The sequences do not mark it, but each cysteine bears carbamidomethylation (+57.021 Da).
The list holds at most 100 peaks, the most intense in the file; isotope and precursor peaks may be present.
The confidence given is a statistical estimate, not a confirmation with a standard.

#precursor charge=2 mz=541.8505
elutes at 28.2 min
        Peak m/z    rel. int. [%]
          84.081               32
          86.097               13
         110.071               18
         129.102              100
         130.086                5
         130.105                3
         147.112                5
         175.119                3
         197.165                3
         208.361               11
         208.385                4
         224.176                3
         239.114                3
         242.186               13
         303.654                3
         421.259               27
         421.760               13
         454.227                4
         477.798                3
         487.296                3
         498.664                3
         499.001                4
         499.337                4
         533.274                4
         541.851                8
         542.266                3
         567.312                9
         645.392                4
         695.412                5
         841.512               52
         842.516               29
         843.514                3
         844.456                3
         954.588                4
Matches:
* KLPVEQLKK, confident
Mods: none | Theoretical neutral mass: 1081.6859 Da | Bond coverage: 5 of 8 | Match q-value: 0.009
Peak identities:
y1: 147.112
y5: 645.392
y7: 841.512
y7++: 421.259
y8: 954.588
y8++: 477.798
b2: 242.186
b6: 695.412
y1-H2O: 129.102
y1-NH3: 130.086
b2-H2O: 224.176
parent++: 541.851
int(PVEQ): 454.227
int(PVEQL): 567.312
imm K-NH3: 84.081
imm L/I: 86.097
y1-H2O isotope: 130.105
y7++ isotope: 421.760
y7 isotope: 842.516
y7 2nd isotope: 843.514

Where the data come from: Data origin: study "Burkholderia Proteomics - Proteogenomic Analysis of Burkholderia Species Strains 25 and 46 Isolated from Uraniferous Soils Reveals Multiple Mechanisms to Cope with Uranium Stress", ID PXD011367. The biological material was derived from Burkholderia sp. H5.7(2011). The sample: strain: SRS-46; genome: SAMN08567954; material: cells; treatment: uranyl nitrate; dose: 1000 µM uranium; time: 1 day; medium: 4 M medium with 0.04% yeast extract. Proteolytic enzyme: trypsin. Recorded on Q Exactive.